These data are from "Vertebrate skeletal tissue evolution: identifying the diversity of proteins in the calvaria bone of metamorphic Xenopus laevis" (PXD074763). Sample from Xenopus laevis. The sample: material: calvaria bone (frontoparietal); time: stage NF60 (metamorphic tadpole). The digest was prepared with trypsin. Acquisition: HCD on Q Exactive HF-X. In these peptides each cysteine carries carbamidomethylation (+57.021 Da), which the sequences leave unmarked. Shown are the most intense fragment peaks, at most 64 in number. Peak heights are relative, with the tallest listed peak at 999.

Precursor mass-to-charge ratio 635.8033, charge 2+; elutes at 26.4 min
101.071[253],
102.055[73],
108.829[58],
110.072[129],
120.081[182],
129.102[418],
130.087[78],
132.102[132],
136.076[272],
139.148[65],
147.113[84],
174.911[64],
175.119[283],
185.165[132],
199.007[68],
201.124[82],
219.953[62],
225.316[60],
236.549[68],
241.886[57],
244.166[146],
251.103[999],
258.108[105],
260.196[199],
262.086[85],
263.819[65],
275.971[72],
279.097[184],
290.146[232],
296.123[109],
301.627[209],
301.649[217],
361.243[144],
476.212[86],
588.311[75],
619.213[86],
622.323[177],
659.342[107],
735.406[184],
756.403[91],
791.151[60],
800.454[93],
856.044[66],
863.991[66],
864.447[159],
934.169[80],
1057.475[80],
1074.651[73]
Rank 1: DYQELM(ox)NTKL
Confidence in the match: firm
Mass error: +0.7 ppm
Bond coverage: 7 of 9
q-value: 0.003
Measured neutral mass: 1269.592 Da
Residues whose order the peaks leave open: D1-Y2, M6-N7
Peak labels: a(2)+ at 251.103, immonium Y at 136.076, immonium Q at 101.071, y(2)+ at 260.196, y(6)+ at 735.406, b(2)+ at 279.097, y(5)+ at 622.323, y(7)+ at 864.447, y(3)+ at 361.243, y(1)+ at 132.102, y(7)-CH4SO+ at 800.454, immonium E at 102.055